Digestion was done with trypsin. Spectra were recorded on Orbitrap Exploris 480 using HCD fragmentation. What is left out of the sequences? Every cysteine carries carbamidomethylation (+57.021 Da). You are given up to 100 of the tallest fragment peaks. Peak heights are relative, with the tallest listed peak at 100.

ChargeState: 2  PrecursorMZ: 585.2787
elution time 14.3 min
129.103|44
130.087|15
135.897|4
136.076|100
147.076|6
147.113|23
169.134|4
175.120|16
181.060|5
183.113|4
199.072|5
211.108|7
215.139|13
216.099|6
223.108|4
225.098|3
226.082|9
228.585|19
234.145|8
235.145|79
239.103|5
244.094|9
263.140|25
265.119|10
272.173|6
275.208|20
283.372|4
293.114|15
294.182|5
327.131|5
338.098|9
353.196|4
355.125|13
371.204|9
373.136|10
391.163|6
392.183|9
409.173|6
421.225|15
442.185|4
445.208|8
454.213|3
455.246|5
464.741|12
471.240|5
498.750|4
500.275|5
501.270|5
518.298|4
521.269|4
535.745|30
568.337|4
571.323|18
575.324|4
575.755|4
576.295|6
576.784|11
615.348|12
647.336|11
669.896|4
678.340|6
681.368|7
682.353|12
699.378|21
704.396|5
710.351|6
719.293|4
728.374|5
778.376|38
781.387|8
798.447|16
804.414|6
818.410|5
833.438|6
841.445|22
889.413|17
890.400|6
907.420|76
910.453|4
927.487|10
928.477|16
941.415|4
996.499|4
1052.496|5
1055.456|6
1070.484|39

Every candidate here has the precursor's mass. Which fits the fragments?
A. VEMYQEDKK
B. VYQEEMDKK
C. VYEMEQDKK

Which one? C, VYEMEQDKK.

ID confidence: 99%
Identified fragments: 129.103 (y1-H2O), 130.087 (y1-NH3), 136.076 (imm Y), 147.113 (y1), 216.099 (internal QD-CO), 235.145 (a2), 244.094 (internal QD), 263.140 (b2), 265.119 (internal YE-CO), 275.208 (y2), 293.114 (internal YE), 355.125 (internal EQD-H2O), 373.136 (internal EQD), 392.183 (b3), 445.208 (y7-H2O(2+)), 454.213 (y7(2+)), 501.270 (y4-NH3), 518.298 (y4), 535.745 (y8(2+)), 647.336 (y5), 778.376 (y6), 889.413 (y7-H2O), 890.400 (y7-NH3), 907.420 (y7), 1070.484 (y8)